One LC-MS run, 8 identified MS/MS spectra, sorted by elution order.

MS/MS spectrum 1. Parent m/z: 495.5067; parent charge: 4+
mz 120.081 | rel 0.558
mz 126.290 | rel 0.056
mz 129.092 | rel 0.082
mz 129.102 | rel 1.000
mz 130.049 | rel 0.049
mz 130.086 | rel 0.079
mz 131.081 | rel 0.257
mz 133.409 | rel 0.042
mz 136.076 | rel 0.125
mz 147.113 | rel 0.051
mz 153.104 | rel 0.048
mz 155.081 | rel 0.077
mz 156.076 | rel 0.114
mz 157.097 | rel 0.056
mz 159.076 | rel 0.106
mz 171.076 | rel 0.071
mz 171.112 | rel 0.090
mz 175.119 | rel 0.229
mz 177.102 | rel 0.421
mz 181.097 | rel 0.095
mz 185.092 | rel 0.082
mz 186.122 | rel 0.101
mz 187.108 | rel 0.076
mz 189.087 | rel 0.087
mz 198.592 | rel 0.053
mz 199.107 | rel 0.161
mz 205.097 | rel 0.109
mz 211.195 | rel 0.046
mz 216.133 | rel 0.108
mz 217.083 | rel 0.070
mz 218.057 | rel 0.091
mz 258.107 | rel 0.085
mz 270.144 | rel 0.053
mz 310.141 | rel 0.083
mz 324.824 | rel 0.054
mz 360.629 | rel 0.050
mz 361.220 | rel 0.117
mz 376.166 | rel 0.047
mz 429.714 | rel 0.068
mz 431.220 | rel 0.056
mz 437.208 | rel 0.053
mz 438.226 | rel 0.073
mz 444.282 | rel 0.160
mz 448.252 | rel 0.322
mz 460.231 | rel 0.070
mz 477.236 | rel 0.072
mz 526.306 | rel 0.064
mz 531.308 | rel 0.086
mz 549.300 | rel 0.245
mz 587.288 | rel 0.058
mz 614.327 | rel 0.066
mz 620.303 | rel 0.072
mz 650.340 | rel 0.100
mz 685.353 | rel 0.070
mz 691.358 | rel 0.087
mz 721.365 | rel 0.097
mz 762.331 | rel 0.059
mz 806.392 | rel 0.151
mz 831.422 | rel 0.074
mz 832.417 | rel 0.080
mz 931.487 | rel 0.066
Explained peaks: y1 (175.12), b2-NH3 (199.11), b2 (216.13), b3-NH3 (270.14), y3 (361.22), y4 (448.25), y5 (549.30), y8-H2O (832.42), b9 (931.49)
Likeliest peptide: SKAKEAQSTPTEATTSSVR
Probability correct: 0.90
Calculated monoisotopic mass: 1977.9967 Da
Mass error: +0.5 ppm
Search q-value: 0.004

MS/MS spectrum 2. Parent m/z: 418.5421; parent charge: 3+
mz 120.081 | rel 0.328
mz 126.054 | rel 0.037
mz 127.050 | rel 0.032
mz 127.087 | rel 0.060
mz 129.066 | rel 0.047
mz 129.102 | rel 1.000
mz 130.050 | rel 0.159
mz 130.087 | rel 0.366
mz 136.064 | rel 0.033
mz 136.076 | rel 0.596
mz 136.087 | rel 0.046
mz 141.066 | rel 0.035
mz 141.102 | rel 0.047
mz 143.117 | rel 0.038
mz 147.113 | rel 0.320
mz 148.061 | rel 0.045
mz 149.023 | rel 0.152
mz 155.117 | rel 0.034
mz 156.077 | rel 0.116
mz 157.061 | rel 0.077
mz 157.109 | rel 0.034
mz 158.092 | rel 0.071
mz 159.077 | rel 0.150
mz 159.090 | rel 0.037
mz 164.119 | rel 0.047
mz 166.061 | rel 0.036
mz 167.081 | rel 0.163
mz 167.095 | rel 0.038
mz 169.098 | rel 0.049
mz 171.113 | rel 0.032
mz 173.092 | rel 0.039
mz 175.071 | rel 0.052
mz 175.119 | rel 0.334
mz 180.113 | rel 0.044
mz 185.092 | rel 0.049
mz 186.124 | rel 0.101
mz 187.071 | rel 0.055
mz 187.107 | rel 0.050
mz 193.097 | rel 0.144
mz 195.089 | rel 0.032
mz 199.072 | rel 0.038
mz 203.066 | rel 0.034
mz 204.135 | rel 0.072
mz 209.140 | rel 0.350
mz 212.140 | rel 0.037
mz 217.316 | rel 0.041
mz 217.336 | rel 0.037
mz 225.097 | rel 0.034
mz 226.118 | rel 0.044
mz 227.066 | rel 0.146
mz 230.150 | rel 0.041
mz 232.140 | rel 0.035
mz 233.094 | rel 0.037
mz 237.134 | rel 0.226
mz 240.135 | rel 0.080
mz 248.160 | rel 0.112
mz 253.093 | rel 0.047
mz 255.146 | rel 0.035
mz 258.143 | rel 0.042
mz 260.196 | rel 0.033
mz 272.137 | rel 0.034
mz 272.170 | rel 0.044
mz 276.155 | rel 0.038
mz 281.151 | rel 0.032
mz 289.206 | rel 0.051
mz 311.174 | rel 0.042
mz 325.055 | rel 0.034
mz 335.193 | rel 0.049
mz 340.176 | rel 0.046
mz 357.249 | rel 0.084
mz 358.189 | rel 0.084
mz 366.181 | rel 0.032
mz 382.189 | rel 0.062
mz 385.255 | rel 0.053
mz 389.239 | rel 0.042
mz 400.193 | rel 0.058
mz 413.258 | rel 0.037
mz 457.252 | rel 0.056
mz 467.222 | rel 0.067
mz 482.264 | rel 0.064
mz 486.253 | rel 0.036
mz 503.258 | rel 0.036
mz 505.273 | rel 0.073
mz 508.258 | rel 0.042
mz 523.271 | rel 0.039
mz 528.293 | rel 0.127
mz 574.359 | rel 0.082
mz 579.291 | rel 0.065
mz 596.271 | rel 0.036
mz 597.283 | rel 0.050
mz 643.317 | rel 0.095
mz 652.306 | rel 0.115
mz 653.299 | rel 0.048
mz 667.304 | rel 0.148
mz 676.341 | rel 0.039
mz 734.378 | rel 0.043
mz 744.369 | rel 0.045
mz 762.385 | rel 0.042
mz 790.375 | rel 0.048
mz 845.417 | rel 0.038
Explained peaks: imm. F (120.08), y1-H2O (129.10), b1 (130.05), y1-NH3 (130.09), y1 (147.11), b2-H2O (227.07), y2-H2O (230.15), y2 (248.16), y3 (335.19), y4 (482.26), y9 2+ (505.27), y5 (597.28)
Likeliest peptide: [Acetyl]-SDAGRKDFSTK
Probability correct: 0.98
Calculated monoisotopic mass: 1252.6048 Da
Mass error: -0.2 ppm
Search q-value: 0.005

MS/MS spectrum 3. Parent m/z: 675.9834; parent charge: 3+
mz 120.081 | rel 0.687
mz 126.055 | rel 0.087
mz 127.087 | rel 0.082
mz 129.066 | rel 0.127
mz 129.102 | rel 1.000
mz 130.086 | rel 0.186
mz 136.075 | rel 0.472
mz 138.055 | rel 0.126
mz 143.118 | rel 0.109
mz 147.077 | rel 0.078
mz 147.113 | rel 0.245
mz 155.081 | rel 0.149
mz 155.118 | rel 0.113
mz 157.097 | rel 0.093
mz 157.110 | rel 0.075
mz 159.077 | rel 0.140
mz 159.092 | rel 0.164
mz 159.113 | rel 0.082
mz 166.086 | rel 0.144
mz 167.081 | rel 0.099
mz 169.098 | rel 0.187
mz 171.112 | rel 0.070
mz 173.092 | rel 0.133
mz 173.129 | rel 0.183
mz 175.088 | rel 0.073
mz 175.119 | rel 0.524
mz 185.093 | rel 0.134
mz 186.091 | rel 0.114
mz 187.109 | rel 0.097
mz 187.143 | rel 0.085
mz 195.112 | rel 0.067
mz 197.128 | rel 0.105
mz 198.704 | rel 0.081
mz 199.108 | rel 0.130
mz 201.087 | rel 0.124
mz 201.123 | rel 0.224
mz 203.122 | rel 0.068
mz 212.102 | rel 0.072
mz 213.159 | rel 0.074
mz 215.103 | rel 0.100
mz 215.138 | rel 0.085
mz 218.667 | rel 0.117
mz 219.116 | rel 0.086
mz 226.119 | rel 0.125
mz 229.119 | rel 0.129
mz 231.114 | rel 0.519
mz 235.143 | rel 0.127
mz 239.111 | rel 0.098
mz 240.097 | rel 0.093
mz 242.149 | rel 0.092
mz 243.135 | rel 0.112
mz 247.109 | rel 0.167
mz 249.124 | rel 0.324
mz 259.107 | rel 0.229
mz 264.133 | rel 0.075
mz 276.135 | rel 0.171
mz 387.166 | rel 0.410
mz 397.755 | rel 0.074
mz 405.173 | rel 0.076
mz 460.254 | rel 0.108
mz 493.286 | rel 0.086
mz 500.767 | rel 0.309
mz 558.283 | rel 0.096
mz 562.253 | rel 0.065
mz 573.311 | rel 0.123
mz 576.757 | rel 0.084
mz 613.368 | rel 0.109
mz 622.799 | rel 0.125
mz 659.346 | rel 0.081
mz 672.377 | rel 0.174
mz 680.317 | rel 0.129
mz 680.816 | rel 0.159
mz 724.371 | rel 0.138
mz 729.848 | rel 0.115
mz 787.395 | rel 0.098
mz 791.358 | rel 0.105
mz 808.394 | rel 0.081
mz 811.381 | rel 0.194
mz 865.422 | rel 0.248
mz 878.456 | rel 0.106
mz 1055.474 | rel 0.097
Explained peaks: imm. F (120.08), imm. Y (136.08), y1-H2O (157.11), y1 (175.12), a2 (249.12), b2-H2O (259.11), b3-H2O (387.17), b3 (405.17), y9 2+ (500.77), y10 2+ (558.28), y5 (573.31), y11 2+ (622.80), y6 (672.38), y12 2+ (680.32), y12 2+ iso1 (680.82), y13 2+ (729.85), y7 (787.40), y14 2+ (811.38)
Likeliest peptide: EFQYVDEDGRDVGQNVR
Probability correct: 0.99
Calculated monoisotopic mass: 2024.9188 Da
Mass error: +4.7 ppm
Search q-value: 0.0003

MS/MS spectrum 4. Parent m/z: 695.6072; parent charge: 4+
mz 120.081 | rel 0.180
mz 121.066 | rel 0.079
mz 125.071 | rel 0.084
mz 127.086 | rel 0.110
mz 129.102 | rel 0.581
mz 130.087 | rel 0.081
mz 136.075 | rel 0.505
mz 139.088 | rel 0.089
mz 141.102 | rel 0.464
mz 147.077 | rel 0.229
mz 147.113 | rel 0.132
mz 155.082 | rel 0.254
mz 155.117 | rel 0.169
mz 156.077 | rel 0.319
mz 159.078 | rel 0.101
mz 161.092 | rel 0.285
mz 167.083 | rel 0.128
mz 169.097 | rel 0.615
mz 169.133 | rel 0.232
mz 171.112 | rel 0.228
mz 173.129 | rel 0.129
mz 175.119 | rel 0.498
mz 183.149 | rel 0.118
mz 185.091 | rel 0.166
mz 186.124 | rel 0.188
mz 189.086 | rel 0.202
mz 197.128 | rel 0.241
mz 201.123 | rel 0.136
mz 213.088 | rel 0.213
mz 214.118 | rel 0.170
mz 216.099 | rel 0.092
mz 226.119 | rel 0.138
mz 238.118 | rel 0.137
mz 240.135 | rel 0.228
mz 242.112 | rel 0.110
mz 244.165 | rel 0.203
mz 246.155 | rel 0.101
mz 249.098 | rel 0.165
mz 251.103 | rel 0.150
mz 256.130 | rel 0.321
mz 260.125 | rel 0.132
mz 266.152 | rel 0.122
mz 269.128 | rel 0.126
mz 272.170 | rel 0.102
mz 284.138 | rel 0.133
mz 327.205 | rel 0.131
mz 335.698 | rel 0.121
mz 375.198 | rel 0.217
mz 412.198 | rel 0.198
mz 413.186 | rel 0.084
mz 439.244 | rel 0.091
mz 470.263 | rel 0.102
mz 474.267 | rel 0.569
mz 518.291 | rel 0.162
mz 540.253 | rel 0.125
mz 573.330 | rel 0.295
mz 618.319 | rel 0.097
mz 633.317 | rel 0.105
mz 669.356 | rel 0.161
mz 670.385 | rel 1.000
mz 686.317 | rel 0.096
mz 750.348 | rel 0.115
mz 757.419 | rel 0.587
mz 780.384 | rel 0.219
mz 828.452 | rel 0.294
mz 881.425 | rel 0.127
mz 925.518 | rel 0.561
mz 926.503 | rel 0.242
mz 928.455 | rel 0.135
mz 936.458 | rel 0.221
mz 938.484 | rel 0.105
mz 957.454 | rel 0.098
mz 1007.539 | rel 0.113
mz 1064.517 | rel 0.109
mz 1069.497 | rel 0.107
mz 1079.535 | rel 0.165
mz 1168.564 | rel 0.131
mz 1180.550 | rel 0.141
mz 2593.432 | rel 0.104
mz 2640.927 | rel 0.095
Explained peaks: a2 (161.09), y1 (175.12), b2 (189.09), int(ASP-H2O) (238.12), int(APA) (240.14), int(ASP) (256.13), int(PAP) (266.15), y6 2+ (335.70), y3 (375.20), int(PWQ) (412.20), y4 (474.27), int(PWQQ) (540.25), y5 (573.33), y6 (670.39), y7 (757.42), y8 (828.45), y9 (925.52)
Likeliest peptide: TSPWQQKEEAKSQASPAPASPVVAER
Probability correct: 0.90
Calculated monoisotopic mass: 2778.3937 Da
Mass error: +2.2 ppm
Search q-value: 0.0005

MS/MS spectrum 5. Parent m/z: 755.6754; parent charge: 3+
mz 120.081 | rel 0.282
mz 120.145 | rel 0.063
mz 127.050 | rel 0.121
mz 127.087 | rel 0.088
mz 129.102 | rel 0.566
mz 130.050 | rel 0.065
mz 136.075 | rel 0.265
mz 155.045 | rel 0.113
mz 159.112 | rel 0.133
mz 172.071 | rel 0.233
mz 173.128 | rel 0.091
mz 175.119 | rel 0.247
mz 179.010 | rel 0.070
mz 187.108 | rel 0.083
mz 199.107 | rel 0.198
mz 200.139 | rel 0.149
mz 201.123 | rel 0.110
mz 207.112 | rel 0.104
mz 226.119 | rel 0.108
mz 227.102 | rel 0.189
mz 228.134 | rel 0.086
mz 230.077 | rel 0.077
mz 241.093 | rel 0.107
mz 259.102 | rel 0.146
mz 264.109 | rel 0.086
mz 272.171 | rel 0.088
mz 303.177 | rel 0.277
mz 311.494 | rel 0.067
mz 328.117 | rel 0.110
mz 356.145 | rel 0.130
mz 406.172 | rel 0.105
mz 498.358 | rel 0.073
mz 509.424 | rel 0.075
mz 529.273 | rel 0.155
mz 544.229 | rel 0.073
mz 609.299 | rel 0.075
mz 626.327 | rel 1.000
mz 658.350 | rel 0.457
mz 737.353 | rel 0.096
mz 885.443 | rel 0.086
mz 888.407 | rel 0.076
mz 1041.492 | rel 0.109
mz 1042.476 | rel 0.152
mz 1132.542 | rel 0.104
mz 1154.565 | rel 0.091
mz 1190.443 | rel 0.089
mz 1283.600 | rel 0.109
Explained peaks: imm. F (120.08), b2-NH3 (155.05), b2 (172.07), y1 (175.12), b3-H2O (241.09), b3 (259.10), y2 (303.18), b4 (406.17), y4 (529.27), y5-NH3 (609.30), y5 (626.33), y6-NH3 (737.35), y10 (1132.54)
Likeliest peptide: GNSFSLSGHMDGPSHQPPEQR
Probability correct: 0.90
Calculated monoisotopic mass: 2264.0029 Da
Mass error: +0.7 ppm
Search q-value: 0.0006
Protein match: Global transcription regulator sge1 (ALT_0903, A0AAN5YNV5)
Position in protein: 400-420

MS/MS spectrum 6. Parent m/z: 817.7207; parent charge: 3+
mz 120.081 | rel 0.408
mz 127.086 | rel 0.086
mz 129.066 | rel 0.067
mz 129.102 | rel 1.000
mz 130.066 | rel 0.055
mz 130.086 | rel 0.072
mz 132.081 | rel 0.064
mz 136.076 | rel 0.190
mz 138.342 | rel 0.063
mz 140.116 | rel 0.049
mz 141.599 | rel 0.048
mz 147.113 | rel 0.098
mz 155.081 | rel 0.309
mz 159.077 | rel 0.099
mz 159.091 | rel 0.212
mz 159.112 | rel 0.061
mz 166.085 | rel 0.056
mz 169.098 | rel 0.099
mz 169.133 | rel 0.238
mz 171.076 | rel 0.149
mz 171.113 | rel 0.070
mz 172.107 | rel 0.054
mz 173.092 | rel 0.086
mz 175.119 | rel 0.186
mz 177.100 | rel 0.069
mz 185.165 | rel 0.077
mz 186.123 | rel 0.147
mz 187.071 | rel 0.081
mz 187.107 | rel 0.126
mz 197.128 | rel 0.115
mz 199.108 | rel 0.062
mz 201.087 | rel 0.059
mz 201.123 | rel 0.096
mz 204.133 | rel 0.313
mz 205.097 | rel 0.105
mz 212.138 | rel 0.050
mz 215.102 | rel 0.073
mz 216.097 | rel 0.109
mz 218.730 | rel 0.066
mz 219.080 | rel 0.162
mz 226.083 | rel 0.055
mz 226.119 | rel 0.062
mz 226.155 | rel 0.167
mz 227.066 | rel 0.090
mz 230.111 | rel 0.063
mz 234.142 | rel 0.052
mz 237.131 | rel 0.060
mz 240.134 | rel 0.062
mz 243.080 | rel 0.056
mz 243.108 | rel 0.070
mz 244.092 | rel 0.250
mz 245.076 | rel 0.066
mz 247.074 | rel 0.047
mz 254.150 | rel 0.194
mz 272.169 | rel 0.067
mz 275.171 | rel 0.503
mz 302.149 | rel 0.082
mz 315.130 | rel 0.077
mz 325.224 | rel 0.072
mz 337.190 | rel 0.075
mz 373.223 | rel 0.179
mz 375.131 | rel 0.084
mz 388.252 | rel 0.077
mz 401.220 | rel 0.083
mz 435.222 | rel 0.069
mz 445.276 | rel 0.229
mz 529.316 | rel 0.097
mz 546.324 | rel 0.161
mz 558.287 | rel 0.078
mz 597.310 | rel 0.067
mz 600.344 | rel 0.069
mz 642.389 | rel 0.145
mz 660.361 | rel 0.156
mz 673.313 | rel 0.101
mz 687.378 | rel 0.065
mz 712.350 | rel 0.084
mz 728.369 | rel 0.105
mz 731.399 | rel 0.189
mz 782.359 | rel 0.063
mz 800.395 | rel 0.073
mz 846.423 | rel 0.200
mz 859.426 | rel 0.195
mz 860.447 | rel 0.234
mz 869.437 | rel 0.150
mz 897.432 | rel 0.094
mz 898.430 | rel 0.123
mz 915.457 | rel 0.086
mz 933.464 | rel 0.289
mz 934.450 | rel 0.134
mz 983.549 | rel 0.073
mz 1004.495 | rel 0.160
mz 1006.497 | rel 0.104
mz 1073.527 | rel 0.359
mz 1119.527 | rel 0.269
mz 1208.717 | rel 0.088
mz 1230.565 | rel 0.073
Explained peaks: imm. F (120.08), y1-H2O (129.10), y1-NH3 (130.09), y1 (147.11), a2 (177.10), y2-H2O (186.12), y2-NH3 (187.11), y2 (204.13), b2 (205.10), int(SAG) (216.10), int(AGD) (244.09), int(GPV) (254.15), y3 (275.17), b3 (302.15), int(QDA) (315.13), int(PVK) (325.22), a4 (373.22), int(DMQ) (375.13), y4 (388.25), b4 (401.22), y5 (445.28), b5 (529.32), y6 (546.32), y7 (660.36), b7 (687.38), y8 (731.40), y9 (846.42), b9 (859.43), y10-H2O (915.46), y10 (933.46), y11 (1004.50), b11 (1073.53), y12 (1119.53), y13-NH3 (1230.57)
Likeliest peptide: FGPVKSAGDVDMQDASDANTGIAGK
Probability correct: 0.99
Calculated monoisotopic mass: 2450.1384 Da
Mass error: +0.8 ppm
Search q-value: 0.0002

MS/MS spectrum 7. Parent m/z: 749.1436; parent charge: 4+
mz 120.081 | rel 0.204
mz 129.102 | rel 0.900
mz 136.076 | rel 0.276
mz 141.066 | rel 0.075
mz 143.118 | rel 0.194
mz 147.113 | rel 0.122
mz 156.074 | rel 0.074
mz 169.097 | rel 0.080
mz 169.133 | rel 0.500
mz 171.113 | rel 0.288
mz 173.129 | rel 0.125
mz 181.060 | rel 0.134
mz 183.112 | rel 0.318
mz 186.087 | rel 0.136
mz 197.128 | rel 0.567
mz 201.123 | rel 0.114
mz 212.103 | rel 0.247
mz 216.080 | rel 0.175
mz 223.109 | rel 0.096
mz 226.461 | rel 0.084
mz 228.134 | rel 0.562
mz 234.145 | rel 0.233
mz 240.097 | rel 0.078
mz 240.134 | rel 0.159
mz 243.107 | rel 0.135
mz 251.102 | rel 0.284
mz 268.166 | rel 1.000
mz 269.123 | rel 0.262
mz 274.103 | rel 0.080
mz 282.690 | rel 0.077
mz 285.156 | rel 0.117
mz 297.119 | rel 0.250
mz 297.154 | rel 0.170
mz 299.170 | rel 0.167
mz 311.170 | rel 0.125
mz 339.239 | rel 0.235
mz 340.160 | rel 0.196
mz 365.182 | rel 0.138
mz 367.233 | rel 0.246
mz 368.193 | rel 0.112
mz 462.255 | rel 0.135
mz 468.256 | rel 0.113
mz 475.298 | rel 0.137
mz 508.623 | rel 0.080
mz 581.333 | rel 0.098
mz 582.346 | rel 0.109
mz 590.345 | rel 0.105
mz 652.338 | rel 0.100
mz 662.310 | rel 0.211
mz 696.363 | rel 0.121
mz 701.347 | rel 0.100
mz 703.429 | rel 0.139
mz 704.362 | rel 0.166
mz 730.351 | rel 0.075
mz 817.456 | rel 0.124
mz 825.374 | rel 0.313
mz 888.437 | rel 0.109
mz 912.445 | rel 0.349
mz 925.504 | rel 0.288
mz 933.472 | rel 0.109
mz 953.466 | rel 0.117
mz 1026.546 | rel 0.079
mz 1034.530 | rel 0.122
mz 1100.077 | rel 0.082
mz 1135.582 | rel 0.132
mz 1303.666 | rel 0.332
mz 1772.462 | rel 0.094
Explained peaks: y1-H2O (129.10), y1 (147.11), b3 (228.13), y2 (234.15), b4 (299.17), y4 (462.26), y5 (590.35), y12 2+ (652.34), y13-NH3 2+ (701.35), y6 (703.43), y8 (933.47), y9 (1034.53), y10 (1135.58), y12 (1303.67)
Likeliest peptide: GAVANPVAVPNQKLDTDPATTDDLKVESK
Probability correct: 0.90
Calculated monoisotopic mass: 2992.5353 Da
Mass error: +3.3 ppm
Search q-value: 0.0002

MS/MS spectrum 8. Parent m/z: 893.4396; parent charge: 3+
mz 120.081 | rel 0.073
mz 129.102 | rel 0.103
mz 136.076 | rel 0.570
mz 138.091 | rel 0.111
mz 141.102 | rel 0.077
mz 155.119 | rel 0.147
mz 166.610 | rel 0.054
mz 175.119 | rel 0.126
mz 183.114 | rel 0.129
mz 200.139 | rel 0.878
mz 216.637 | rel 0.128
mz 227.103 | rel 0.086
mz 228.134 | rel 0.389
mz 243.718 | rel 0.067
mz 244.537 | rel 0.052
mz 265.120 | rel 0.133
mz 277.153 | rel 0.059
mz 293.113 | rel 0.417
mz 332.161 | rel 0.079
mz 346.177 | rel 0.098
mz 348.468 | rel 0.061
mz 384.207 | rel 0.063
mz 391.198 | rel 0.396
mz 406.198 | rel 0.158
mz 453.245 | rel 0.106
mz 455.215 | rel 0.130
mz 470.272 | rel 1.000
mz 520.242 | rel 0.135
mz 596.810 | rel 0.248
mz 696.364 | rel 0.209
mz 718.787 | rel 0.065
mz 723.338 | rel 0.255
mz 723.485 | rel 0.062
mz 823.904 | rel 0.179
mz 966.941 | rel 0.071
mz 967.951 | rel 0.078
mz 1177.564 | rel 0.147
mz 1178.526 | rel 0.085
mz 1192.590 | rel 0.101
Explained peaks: imm. Y (136.08), y1 (175.12), a2 (200.14), int(PE) (227.10), b2 (228.13), int(YE-CO) (265.12), int(LY) (277.15), int(YE) (293.11), b3 (391.20), int(LYE) (406.20), y4-NH3 (453.25), int(DPEL) (455.22), y4 (470.27), b4 (520.24), y10 2+ (596.81), y6 (696.36), int(PNREPE) (723.34), y14 2+ (823.90), y17 2+ (966.94), y10 (1192.59)
Likeliest peptide: NLYELLGNDPELDPNREPEPPTR
Probability correct: 0.90
Calculated monoisotopic mass: 2677.2984 Da
Mass error: -0.5 ppm
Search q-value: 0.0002

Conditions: Experimental condition: material: conidial surface peptides (trypsin shaving); medium: potato dextrose agar. Enzyme: trypsin. MS instrument: Q Exactive HF.